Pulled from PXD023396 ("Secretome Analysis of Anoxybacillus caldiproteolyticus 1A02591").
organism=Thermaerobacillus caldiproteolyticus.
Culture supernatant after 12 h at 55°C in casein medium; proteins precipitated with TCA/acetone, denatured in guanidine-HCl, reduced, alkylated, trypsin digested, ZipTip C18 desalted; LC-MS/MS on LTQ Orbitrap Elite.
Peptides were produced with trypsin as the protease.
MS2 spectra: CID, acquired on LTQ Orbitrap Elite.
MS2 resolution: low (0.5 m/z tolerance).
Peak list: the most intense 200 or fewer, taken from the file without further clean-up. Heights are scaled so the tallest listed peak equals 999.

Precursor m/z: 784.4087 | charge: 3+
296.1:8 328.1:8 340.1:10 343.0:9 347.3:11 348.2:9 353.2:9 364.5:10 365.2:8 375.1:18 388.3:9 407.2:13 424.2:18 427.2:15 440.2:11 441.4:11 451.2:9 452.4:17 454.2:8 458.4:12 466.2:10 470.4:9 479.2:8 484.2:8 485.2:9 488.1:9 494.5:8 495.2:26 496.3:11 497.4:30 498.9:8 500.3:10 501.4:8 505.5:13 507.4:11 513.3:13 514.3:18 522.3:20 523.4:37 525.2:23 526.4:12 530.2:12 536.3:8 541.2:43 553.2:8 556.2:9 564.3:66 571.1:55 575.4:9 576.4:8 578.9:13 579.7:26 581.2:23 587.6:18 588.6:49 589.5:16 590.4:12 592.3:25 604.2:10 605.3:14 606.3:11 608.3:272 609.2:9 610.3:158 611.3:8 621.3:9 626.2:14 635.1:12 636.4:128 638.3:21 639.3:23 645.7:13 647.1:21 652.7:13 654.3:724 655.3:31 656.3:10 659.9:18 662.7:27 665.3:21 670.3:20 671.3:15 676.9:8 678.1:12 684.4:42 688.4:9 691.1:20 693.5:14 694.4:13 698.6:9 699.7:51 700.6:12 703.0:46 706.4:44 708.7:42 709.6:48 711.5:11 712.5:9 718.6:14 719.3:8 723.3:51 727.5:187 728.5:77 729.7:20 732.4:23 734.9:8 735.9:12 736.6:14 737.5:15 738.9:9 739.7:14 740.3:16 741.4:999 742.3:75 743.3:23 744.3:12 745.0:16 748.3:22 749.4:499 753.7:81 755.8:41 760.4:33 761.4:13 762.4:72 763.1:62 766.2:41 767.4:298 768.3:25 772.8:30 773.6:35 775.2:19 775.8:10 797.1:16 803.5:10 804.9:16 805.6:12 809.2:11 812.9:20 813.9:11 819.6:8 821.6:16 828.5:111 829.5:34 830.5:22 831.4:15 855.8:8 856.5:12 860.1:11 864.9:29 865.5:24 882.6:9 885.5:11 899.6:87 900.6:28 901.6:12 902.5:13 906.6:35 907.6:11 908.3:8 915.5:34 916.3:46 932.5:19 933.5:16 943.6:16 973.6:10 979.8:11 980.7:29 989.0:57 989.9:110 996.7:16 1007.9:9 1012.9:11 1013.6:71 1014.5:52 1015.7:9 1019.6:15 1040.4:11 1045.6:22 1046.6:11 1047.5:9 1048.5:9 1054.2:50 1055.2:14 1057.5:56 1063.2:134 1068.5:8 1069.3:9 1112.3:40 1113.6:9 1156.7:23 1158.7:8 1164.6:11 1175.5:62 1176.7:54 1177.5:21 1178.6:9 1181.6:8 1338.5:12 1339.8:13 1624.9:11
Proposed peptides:
1. GAVFFTHATNEYNATPEILKK - confident
Mods: none
Elemental formula: C108H163N27O32
Error: +3.6 ppm
Backbone bonds with an ion: 10 of 20
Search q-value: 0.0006
Protein's organism: Thermaerobacillus caldiproteolyticus
Measured neutral mass: 2350.204 Da
Stretches of unproven order: G1-A2, V3-F4, A8-E11, P16-K21
Identified fragments: 741.4 is y19+++ | 727.5 is y6 | 828.5 is y7 | 899.6 is y8 | 753.7 is b14-H2O++ or b14-NH3++ | 728.5 is y6 M+1 | 762.4 is b14++ | 1013.6 is y9 | 1175.5 is b11 | 989.0 is y17++ | 1014.5 is y9 M+1 | 829.5 is y7 M+1 | 915.5 is y16++ | 760.4 is b7 | 864.9 is y15++ | 900.6 is y8 M+1 | 522.3 is b5 | 761.4 is b7 M+1